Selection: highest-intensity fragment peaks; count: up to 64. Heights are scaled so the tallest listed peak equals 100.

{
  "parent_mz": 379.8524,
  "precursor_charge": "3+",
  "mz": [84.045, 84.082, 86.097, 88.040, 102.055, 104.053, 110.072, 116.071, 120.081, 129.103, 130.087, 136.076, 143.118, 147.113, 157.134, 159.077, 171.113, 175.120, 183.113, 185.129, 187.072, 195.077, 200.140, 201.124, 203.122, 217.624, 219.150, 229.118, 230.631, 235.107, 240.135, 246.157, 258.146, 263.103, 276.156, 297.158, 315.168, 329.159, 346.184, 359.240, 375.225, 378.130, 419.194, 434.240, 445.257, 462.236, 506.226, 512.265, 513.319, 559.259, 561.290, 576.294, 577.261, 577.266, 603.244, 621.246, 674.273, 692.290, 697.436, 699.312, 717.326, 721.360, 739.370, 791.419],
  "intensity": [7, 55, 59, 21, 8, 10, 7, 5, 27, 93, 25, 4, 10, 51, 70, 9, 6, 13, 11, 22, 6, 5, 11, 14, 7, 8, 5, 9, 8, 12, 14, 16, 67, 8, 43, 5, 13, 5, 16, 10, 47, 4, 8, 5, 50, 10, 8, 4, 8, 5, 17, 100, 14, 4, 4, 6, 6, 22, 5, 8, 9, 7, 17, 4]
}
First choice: AKDFDDAVEK
Confidence in the match: near certain
Mods: none; Formula: C49H76N12O19; Share of listed intensity explained: 48%; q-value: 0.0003; Neutral mass: 1136.535 Da
Explained peaks: {"84.045": "imm E-H2O", "84.082": "imm K-NH3", "88.040": "imm D", "102.055": "imm E", "120.081": "imm F", "129.103": "y1-H2O+", "130.087": "y1-NH3+", "147.113": "y1+", "183.113": "b2-NH3+", "200.140": "b2+", "258.146": "y2-H2O+", "276.156": "y2+", "297.158": "b3-H2O+", "315.168": "b3+", "375.225": "y3+", "378.130": "internal DFD", "434.240": "a4+", "462.236": "b4+", "506.226": "internal KDFD", "561.290": "y5+", "577.261": "b5+", "692.290": "b6+"}

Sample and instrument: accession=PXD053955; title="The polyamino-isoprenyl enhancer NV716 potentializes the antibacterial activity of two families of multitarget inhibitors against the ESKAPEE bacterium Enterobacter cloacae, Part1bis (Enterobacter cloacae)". The sample was obtained from Enterobacter cloacae. The sample: strain: ATCC 23355; material: cell lysate; extract: streptavidin enrichment of click-labelled proteins. Proteins were subjected to digestion with trypsin. Data were collected on Q Exactive Plus. Where isotope peaks gave a fragment's charge, it was converted to its singly charged m/z.